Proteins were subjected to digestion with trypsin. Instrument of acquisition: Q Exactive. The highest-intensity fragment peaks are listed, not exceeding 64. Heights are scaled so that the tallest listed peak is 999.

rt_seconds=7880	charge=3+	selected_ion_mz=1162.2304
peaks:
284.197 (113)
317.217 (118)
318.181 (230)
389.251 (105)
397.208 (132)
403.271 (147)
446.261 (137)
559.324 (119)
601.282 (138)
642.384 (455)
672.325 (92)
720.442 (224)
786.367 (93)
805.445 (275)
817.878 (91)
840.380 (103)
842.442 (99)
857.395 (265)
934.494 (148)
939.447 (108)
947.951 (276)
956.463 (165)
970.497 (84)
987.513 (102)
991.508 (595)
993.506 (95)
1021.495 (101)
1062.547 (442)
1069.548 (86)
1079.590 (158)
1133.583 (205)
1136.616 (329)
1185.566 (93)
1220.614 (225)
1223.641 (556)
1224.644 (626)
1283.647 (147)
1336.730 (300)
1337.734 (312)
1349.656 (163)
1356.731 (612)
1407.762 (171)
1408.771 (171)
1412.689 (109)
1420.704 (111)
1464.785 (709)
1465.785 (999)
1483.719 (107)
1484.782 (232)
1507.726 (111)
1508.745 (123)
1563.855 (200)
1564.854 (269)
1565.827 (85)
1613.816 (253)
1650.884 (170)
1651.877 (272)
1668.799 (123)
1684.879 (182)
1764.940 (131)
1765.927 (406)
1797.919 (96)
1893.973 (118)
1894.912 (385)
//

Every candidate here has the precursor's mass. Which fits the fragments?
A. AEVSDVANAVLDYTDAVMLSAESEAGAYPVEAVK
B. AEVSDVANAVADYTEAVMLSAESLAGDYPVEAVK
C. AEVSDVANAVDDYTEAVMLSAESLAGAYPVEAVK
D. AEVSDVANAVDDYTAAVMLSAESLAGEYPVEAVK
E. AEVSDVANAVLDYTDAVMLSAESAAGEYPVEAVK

Chosen: E (AEVSDVANAVLDYTDAVMLSAESAAGEYPVEAVK).

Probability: 0.99
Peak identities:
284.197  AVL internal
317.217  y3
397.208  PVEA internal
446.261  y4
601.282  b6
642.384  y6
672.325  b7
786.367  b8
805.445  y7
840.380  b9-NH3
857.395  b9
934.494  y8
939.447  b10-NH3
956.463  b10
991.508  y9
1062.547  y10
1069.548  b11
1133.583  y11
1220.614  y12
1349.656  y13
1420.704  y14
1483.719  y29-NH3^2
1507.726  y15